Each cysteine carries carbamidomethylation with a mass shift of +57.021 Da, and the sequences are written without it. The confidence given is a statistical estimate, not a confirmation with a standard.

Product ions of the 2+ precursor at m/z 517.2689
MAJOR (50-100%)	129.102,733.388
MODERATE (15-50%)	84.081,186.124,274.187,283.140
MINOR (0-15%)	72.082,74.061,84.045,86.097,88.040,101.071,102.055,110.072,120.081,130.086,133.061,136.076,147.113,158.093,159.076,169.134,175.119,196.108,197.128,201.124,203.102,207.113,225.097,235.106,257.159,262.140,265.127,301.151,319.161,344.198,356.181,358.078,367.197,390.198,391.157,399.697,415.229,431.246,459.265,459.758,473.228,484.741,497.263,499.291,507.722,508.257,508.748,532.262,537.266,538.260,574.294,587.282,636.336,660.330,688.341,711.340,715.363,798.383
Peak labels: 129.10 y1-H2O | 733.39 y7 | 84.08 immonium K-NH3 | 283.14 b3-H2O | 537.27 y5 | 147.11 y1 | 390.20 y4 | 130.09 y1-NH3 | 367.20 y7^2 | 319.16 y3 | 72.08 immonium V | 459.76 y9^2 | 344.20 PVF internal | 587.28 PVFAGD internal | 120.08 immonium F | 431.25 y8^2 | 636.34 y6 | 262.14 y2 | 301.15 b3 | 88.04 a1
Candidates, best first:
1) DGKPVFAGDK - 99%
PTMs: none
Formula: C46H72N12O15
Precursor error: -0.7 ppm
Share of listed intensity explained: 60%
Bonds covered: 9 of 9
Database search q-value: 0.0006
Protein match: Glutamine synthetase (glnA, A0A3G8M7X7)
Residues: 278-287
Precursor neutral mass: 1032.523 Da

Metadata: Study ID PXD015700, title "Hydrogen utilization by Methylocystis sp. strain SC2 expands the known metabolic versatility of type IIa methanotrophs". This sample is of Methylocystis hydrogenophila origin. Sample conditions: strain: SC2; material: cells. The peptides come from proteins digested with trypsin. The spectra were recorded on Q Exactive.